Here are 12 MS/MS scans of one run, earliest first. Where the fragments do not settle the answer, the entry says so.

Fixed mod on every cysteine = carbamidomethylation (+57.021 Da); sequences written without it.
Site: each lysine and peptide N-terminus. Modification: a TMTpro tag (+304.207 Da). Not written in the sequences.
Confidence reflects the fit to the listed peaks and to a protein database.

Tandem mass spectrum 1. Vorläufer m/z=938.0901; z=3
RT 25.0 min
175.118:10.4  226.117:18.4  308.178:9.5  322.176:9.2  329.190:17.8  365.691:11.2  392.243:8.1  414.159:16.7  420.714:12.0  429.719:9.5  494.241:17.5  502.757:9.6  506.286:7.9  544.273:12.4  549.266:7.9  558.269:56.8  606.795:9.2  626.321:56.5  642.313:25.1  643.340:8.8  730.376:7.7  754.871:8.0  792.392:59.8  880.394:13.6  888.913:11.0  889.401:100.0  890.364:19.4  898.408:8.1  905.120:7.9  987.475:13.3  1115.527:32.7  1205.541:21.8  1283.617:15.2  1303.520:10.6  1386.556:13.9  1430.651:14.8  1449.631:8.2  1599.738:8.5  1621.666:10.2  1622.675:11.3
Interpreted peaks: [(175.118, "y1"), (226.117, "internal QP"), (322.176, "b4^2"), (365.691, "b5^2"), (414.159, "internal PSGGD"), (420.714, "b6-H2O^2"), (429.719, "b6^2"), (494.241, "b7^2"), (506.286, "b3"), (549.266, "b8-H2O^2"), (558.269, "b8^2"), (606.795, "b9^2"), (626.321, "y5"), (642.313, "b10^2"), (643.340, "b4"), (730.376, "b5"), (754.871, "b12^2"), (792.392, "y7-H3PO4"), (890.364, "y7"), (987.475, "b7"), (1115.527, "b8"), (1205.541, "y12-H3PO4"), (1283.617, "b10"), (1303.520, "y12"), (1430.651, "y14-H3PO4")]
Call: GSGHSQEQPAPQPSGGDPS(ph)PPQER as its M+1 isotope
Confidence: 0.98
Also possible: none found
Modified residues: phosphorylation on S19
Calculated monoisotopic mass: 2810.2582 Da
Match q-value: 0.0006
Residues whose order the peaks leave open: G1-G3, P11-Q12, P13-D17, P18-S19, P20-E23

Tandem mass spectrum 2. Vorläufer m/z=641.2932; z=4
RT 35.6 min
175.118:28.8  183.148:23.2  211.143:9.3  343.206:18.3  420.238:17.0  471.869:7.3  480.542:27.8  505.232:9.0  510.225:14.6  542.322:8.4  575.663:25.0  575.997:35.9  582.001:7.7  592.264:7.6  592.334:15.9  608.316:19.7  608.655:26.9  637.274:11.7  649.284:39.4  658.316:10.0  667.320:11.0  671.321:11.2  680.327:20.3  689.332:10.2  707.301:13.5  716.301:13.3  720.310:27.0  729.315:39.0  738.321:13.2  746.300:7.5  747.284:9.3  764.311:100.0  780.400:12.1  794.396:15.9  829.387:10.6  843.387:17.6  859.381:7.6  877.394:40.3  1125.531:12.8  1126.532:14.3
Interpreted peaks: [(175.118, "y1"), (183.148, "internal PL-CO"), (211.143, "internal PL"), (420.238, "b1"), (505.232, "y4"), (592.264, "y5"), (637.274, "b8^2"), (649.284, "y6"), (689.332, "b10-H3PO4^2"), (729.315, "b10-H2O^2"), (738.321, "b10^2"), (746.300, "y7-H2O"), (747.284, "y7-NH3"), (764.311, "y7"), (794.396, "b12-H3PO4^2"), (843.387, "b12^2"), (859.381, "y8-H2O"), (877.394, "y8")]
Call: DGRRDS(ph)SDTTPLLN(deam)GSSQDR
Confidence: 0.90
Also possible: none found
Modified residues: phosphorylation on S6 and deamidation on N14
Calculated monoisotopic mass: 2561.1680 Da
Residues whose order the peaks leave open: G2-D8, P11-L12, S17-D19

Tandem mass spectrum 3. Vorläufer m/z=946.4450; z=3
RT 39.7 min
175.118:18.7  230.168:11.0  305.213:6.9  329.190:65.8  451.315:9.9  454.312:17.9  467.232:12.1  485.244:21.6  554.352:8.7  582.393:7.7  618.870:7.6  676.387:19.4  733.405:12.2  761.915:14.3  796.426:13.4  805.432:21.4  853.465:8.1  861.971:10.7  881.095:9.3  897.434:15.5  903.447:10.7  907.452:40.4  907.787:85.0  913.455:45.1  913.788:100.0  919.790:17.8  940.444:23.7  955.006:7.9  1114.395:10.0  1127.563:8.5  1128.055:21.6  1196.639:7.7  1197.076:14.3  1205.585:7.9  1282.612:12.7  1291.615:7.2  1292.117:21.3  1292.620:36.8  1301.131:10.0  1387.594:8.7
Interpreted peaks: [(175.118, "y1"), (305.213, "tag ion"), (329.190, "y3"), (454.312, "b3^2"), (485.244, "y5-H3PO4"), (554.352, "b5^2"), (618.870, "b6^2"), (676.387, "b7^2"), (733.405, "b8^2"), (761.915, "b9^2"), (796.426, "b10-H2O^2"), (805.432, "b10^2"), (853.465, "b11-NH3^2"), (861.971, "b11^2"), (913.455, "p-H3PO4^3"), (913.788, "p-H3PO4^3 13C"), (940.444, "p-NH3^3"), (955.006, "b13^2"), (1114.395, "y10"), (1127.563, "b16^2"), (1128.055, "b16^2 13C"), (1205.585, "b18-H3PO4^2"), (1387.594, "y14-H3PO4")]
Call: KAVAEEDNGSIGEETDSS(ph)PGR as its M+1 isotope
Confidence: 0.85
Also possible: KAVAEEDNGSIGEETDS(ph)SPGR as its M+1 isotope (0.10)
The doubt is over which residue is modified.
Modified residues: phosphorylation on S18
Calculated monoisotopic mass: 2835.3421 Da
Residues whose order the peaks leave open: K1-V3, A4-E5, G12-E13, E14-D16, S17-S18, P19-G20

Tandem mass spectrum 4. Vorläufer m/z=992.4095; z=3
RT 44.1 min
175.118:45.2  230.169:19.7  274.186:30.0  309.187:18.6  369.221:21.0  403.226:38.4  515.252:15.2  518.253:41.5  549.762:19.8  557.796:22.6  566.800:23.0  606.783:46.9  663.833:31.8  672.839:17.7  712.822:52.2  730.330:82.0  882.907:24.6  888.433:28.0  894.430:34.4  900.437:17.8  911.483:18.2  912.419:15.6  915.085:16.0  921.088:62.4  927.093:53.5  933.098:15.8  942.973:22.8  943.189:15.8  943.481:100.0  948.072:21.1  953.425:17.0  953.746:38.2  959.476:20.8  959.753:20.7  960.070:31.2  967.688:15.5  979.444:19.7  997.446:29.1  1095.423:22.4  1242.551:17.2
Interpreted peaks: [(175.118, "y1"), (274.186, "y2"), (309.187, "b3-H3PO4^2"), (403.226, "y3"), (515.252, "b6^2"), (518.253, "y4"), (549.762, "b7-H3PO4^2"), (606.783, "b8-H3PO4^2"), (712.822, "b10-H3PO4^2"), (730.330, "y6"), (959.753, "p-H3PO4^3"), (997.446, "y9-H3PO4"), (1095.423, "y9"), (1242.551, "y12-H3PO4")]
Call: SRS(ph)LSNS(ph)NPDISGTPTS(ph)PDDEVR
Confidence: 0.40
Also possible: S(ph)RSLSNS(ph)NPDISGTPTS(ph)PDDEVR (0.30); SRSLS(ph)NS(ph)NPDISGTPTS(ph)PDDEVR (0.10)
The doubt is over which residue is modified.

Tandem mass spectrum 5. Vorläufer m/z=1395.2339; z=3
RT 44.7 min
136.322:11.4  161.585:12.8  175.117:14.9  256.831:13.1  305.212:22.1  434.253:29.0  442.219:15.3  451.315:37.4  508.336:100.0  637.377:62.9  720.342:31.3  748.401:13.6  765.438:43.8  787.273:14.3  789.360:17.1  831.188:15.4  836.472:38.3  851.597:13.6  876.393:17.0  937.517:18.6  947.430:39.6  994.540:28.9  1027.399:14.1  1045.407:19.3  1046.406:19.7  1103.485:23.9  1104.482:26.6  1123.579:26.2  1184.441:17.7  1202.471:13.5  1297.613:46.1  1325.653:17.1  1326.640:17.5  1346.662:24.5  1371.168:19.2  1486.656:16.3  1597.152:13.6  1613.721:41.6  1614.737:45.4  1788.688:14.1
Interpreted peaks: [(305.212, "tag ion"), (434.253, "b1"), (451.315, "y1"), (508.336, "y2"), (637.377, "y3"), (720.342, "b5"), (748.401, "y4-NH3"), (765.438, "y4"), (789.360, "b6-H3PO4"), (836.472, "y5"), (876.393, "b7-H3PO4"), (937.517, "y6"), (947.430, "b8-H3PO4"), (994.540, "y7"), (1027.399, "b8-H2O"), (1045.407, "b8"), (1046.406, "b8 13C"), (1123.579, "y8"), (1613.721, "y13"), (1614.737, "y13 13C")]
Call: EGGGDS(ph)SASS(ph)PTEEEQEQGEIGACSDEGTAQEGK as its M+2 isotope
Confidence: 0.70
Also possible: EGGGDS(ph)SAS(ph)SPTEEEQEQGEIGACSDEGTAQEGK as its M+2 isotope (0.10); EGGGDSS(ph)ASS(ph)PTEEEQEQGEIGACSDEGTAQEGK as its M+2 isotope (0.05)
The doubt is over which residue is modified.

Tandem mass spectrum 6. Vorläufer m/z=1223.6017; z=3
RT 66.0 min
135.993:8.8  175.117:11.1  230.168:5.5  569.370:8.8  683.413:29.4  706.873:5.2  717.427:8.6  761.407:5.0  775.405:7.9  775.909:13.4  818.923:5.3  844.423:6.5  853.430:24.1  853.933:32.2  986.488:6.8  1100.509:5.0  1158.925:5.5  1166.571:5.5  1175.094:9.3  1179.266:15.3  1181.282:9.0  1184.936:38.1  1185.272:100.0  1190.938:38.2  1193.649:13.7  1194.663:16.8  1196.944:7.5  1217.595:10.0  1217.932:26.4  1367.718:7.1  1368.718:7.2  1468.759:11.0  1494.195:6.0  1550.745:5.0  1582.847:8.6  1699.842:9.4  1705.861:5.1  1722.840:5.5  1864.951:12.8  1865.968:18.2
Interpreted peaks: [(175.117, "y1"), (569.370, "y5"), (683.413, "y6"), (706.873, "b10^2"), (717.427, "b3"), (775.405, "b11^2"), (775.909, "b11^2 13C"), (818.923, "b12^2"), (853.430, "b13-H3PO4^2"), (853.933, "b13-H3PO4^2 13C"), (1100.509, "b17^2"), (1193.649, "y11"), (1217.595, "p-NH3^3"), (1217.932, "p-NH3^3 13C"), (1367.718, "y13"), (1368.718, "y13 13C"), (1468.759, "y14"), (1705.861, "b13-H3PO4"), (1864.951, "y18"), (1865.968, "y18 13C")]
Call: QRQPPGTQQSHSS(ph)PGEITSSPQGLDNPALLR as its M+1 isotope
Confidence: 0.90
Also possible: none found
Modified residues: phosphorylation on S13
Calculated monoisotopic mass: 3666.8076 Da
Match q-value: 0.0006
Residues whose order the peaks leave open: Q1-Q3, P4-S10, P14-I17, P21-D25, P27-L30

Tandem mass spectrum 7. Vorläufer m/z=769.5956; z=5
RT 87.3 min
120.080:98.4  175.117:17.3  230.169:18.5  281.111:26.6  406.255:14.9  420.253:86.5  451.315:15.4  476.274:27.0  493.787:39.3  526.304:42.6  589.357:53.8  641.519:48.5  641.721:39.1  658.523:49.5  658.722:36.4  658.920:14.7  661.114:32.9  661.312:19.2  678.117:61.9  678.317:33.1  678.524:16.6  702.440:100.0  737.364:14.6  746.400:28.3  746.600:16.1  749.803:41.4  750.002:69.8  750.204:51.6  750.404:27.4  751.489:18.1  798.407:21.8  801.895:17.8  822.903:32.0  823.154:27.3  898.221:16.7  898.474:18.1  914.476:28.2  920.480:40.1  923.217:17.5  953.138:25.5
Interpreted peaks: [(120.080, "imm(F)"), (175.117, "y1"), (420.253, "b5^2"), (476.274, "b2"), (493.787, "b6^2"), (526.304, "y4"), (589.357, "b3"), (702.440, "b4"), (749.803, "p-H3PO4^5"), (750.002, "p-H3PO4^5 13C"), (750.204, "p-H3PO4^5 13C2"), (750.404, "p-H3PO4^5 13C3"), (953.138, "y19^3")]
Call: GNLLHFPSS(ph)QGEEEKEKLEGDHTIR as its M+1 isotope
Confidence: 0.45
Also possible: GNLLHFPS(ph)SQGEEEKEKLEGDHTIR as its M+1 isotope (0.40)
The doubt is over which residue is modified.

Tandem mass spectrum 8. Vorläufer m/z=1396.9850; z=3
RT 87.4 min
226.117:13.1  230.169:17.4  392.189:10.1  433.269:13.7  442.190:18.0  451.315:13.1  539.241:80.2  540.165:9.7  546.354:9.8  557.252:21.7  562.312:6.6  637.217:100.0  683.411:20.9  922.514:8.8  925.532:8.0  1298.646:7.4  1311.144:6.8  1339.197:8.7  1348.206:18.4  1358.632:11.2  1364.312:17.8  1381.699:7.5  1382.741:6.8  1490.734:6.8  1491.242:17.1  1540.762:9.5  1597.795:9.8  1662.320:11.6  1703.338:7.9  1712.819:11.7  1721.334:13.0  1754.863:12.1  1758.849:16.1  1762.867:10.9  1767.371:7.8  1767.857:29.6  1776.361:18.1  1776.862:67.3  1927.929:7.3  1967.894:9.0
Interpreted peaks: [(226.117, "internal QP"), (433.269, "b1"), (442.190, "y4-H3PO4"), (539.241, "y5-H3PO4"), (540.165, "y4"), (546.354, "b2"), (562.312, "b8-NH3^2"), (637.217, "y5"), (683.411, "b3"), (925.532, "b5"), (1339.197, "b19^2"), (1364.312, "p-H3PO4^3"), (1382.741, "b10"), (1490.734, "b22^2"), (1491.242, "b22^2 13C"), (1597.795, "b24^2"), (1662.320, "b25^2"), (1712.819, "b26^2"), (1767.857, "b27-H2O^2"), (1776.862, "b27^2"), (1927.929, "b15")]
Call: QLHLEGASLELSDDDTESKTSDVN(deam)ETQPPQS(ph)E
Confidence: 0.45
Also possible: QLHLEGASLELSDDDTESKTSDVNETQPPQS(ph)E as its M+1 isotope (0.45)
The extra dalton could be deamidation or an isotope peak.

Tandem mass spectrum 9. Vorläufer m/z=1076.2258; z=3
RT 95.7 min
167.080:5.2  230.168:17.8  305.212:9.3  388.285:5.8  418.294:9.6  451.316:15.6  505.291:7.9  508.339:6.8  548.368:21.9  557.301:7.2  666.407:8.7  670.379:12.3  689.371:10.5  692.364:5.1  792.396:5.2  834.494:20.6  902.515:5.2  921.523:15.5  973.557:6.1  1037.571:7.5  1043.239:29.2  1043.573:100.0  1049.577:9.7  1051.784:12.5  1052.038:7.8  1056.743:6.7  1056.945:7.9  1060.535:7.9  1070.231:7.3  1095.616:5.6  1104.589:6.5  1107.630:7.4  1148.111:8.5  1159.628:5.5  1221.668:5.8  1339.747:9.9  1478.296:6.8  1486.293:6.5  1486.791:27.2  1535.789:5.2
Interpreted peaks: [(305.212, "tag ion"), (418.294, "b1"), (451.316, "y1"), (508.339, "y2"), (666.407, "y4"), (834.494, "y6"), (902.515, "b6-H3PO4"), (921.523, "y7"), (973.557, "b7-H3PO4"), (1043.239, "p-H3PO4^3"), (1043.573, "p-H3PO4^3 13C"), (1049.577, "y14^2"), (1070.231, "p-NH3^3"), (1104.589, "y16-H2O^2"), (1107.630, "y9"), (1148.111, "y17-H3PO4^2"), (1159.628, "b9-H3PO4"), (1221.668, "y10")]
Call: LSSQIS(ph)AGEEKWNSVSPASAGK as its M+1 isotope
Confidence: 0.60
Also possible: LSS(ph)QISAGEEKWNSVSPASAGK as its M+1 isotope (0.20); LS(ph)SQISAGEEKWNSVSPASAGK as its M+1 isotope (0.15)
The doubt is over which residue is modified.

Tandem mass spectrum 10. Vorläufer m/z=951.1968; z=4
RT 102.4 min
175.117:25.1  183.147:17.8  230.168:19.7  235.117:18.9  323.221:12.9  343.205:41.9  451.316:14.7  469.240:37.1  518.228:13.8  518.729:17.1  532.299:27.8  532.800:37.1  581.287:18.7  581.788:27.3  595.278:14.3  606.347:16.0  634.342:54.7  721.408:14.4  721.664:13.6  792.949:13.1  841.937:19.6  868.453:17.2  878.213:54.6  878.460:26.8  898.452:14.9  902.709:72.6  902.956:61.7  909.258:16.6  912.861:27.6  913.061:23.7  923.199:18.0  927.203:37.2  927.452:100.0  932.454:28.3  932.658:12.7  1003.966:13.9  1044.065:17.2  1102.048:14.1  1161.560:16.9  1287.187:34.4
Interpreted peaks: [(175.117, "y1"), (343.205, "y3"), (469.240, "b6-H3PO4^2"), (518.228, "b6^2"), (518.729, "b6^2 13C"), (532.299, "y10-H3PO4^2"), (581.287, "y10^2"), (606.347, "a3"), (634.342, "b3"), (868.453, "b5"), (1161.560, "y10")]
Call: NSQPHS(ph)PTSSLTSGGSLPLLQS(ph)PPSTRLS(ph)PAR
Confidence: 0.45
Also possible: NSQPHS(ph)PTSSLTSGGSLPLLQS(ph)PPS(ph)TRLSPAR (0.10)
The doubt is over which residue is modified.

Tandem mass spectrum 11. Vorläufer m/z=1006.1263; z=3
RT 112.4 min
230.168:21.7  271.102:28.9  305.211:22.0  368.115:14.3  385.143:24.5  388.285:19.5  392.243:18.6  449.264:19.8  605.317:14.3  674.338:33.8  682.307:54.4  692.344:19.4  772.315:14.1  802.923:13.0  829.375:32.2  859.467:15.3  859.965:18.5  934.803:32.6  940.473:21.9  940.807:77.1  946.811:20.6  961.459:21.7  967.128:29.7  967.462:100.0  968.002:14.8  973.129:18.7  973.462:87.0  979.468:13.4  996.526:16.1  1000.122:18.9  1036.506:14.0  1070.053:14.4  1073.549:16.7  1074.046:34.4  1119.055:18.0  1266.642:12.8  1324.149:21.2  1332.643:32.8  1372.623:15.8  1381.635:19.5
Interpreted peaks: [(271.102, "y2"), (305.211, "tag ion"), (368.115, "y3-NH3"), (385.143, "y3"), (392.243, "b1"), (449.264, "b2"), (605.317, "b4-H3PO4"), (682.307, "y6"), (772.315, "b5-H3PO4"), (802.923, "y11^2"), (829.375, "y7"), (859.467, "y12^2"), (859.965, "y12^2 13C"), (973.129, "p-H3PO4^3"), (973.462, "p-H3PO4^3 13C"), (1000.122, "p-NH3^3"), (1073.549, "y16^2"), (1074.046, "y16^2 13C"), (1324.149, "b19-H3PO4^2")]
Call: SGSS(ph)S(ph)PDSEITELKFPSINHD as its M+1 isotope
Confidence: 0.40
Also possible: SGS(ph)SS(ph)PDSEITELKFPSINHD as its M+1 isotope (0.35); SGSSS(ph)PDS(ph)EITELKFPSINHD as its M+1 isotope (0.10); SGSS(ph)SPDS(ph)EITELKFPSINHD as its M+1 isotope (0.05)
The doubt is over which residue is modified.

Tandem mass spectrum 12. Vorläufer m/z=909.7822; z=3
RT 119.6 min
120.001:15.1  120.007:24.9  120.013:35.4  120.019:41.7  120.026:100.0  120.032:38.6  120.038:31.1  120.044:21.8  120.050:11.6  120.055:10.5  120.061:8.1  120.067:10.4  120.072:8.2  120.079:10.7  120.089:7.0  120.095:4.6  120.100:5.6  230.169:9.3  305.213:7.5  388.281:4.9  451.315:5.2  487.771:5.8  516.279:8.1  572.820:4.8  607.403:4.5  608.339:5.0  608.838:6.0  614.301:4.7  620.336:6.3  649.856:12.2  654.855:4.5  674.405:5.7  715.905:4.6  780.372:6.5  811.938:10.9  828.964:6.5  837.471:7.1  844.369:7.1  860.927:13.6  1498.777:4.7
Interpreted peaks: [(305.213, "tag ion"), (487.771, "b6^2"), (516.279, "b7^2"), (572.820, "b8^2"), (608.339, "b9^2"), (608.838, "b9^2 13C"), (614.301, "y5-CH4SO"), (649.856, "b10-H2O^2"), (674.405, "b4"), (828.964, "b13^2"), (837.471, "b5"), (844.369, "y7-H3PO4")]
Call: QGAIYHGLATLLNQPS(ph)PM(ox)MQR as its M+1 isotope
Confidence: 0.75
Also possible: none found

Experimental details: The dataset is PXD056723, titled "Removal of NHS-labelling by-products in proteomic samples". Species listed for the study: Homo sapiens and Bos taurus. The study develops a post-labelling treatment to reverse over-labelling of serine, threonine and tyrosine residues by NHS-ester isobaric (TMT) reagents, aiming to improve identification and quantitation. A BSA/casein digest was treated with methanol, ammonium hydroxide, hydroxylamine or methylamine, and TMTpro-labelled Expi293 human cell peptides were quenched with Tris, hydroxylamine or methylamine, then pooled and phospho-enriched to test compatibility with phosphopeptides. Tryptic digests labelled with TMTpro, quenched/treated with Tris, hydroxylamine or methylamine (or methanol, ammonium hydroxide for protein mix, 3 h); channels pooled and phosphopeptides enriched with magnetic Zr IMAC beads; LC-MS/MS on Orbitrap Ascend. Experimental condition: strain: Expi293; material: cell line tryptic peptides; treatment: pooled quench conditions; extract: phosphopeptide enriched (Zr IMAC); pooled channels: Tris, hydroxylamine, methylamine quench. Digestion enzyme: trypsin. Spectra were acquired by HCD fragmentation; the instrument was Orbitrap Ascend.